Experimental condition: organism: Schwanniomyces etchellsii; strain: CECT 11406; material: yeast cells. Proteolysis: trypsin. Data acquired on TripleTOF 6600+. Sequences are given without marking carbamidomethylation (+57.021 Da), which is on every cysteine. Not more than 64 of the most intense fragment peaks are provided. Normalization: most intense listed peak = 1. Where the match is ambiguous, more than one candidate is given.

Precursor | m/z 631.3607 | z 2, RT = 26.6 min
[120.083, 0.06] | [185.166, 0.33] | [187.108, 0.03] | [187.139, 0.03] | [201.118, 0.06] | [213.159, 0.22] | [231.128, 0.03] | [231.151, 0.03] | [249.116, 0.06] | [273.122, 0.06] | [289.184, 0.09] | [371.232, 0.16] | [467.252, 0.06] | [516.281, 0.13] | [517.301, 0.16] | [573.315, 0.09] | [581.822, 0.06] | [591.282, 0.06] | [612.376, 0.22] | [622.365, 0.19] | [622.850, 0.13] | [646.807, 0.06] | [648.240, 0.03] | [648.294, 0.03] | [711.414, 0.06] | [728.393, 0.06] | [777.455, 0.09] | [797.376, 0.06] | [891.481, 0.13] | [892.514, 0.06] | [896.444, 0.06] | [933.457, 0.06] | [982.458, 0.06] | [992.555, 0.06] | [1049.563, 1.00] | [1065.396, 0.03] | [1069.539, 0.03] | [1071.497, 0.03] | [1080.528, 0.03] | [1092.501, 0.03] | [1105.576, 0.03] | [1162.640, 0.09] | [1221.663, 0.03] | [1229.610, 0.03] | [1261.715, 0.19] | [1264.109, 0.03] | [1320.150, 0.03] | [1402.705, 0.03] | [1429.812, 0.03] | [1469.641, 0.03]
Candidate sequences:
- VLGTNFIDIAAK	99%
Mods: none
Molecular formula: C58H96N14O17
Backbone bonds with an ion: 7 of 11
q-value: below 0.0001
Identified fragments:
m/z 1049.563: y10
m/z 185.166: a2
m/z 612.376: y6-H2O
m/z 213.159: b2
m/z 1261.715: p
m/z 622.365: p-H2O(2+)
m/z 371.232: b4
m/z 517.301: y5
m/z 516.281: y10-H2O(2+)
m/z 622.850: p-NH3(2+)
m/z 891.481: y8
m/z 289.184: y3
m/z 573.315: y11-NH3(2+)
m/z 777.455: y7
m/z 1162.640: y11
m/z 120.083: F immonium
m/z 467.252: b5-H2O
m/z 581.822: y11(2+)
m/z 728.393: b7-NH3
m/z 992.555: y9